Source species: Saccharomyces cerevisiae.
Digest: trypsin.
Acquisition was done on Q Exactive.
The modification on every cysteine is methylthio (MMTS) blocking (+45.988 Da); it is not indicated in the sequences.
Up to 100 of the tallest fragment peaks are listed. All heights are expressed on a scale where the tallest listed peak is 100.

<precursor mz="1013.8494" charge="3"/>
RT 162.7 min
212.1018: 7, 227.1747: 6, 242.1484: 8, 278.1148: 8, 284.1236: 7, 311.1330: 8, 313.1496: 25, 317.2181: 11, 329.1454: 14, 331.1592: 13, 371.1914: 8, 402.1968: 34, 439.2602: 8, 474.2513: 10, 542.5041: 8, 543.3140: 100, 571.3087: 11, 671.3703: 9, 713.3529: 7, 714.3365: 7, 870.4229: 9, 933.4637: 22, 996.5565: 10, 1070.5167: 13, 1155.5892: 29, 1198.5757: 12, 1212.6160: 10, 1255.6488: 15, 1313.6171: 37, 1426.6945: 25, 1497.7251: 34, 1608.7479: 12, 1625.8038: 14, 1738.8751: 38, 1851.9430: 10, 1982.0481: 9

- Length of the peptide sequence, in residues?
  27 amino acid residues.

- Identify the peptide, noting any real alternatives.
    TTQAESLSLEQIIQAIDQHDFQPEGIK (high, 99%)

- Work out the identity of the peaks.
  int II = 227.1747; int QI = 242.1484; int PEG = 284.1236; int QAE-H2O = 311.1330; b3-H2O = 313.1496; y3 = 317.2181; int QAE = 329.1454; b3 = 331.1592; int LEQ = 371.1914; b4 = 402.1968; y5 = 543.3140; y6 = 671.3703; b7-H2O = 713.3529; b7-NH3 = 714.3365; y8 = 933.4637; y9 = 1070.5167; y10 = 1198.5757; y11 = 1313.6171; y12 = 1426.6945; y13 = 1497.7251; y14-NH3 = 1608.7479; y14 = 1625.8038; y15 = 1738.8751; y16 = 1851.9430

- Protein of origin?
  Deoxycytidylate deaminase (DCD1, P06773), residues 88 to 114.

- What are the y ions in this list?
  y3, y5, y6, y8, y9, y10, y11, y12, y13, y14, y15 and y16.

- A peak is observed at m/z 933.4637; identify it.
  m/z 933.4637 corresponds to y8, i.e. the last 8 residues (DFQPEGIK), charge 1+.

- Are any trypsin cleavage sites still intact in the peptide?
  No site was missed.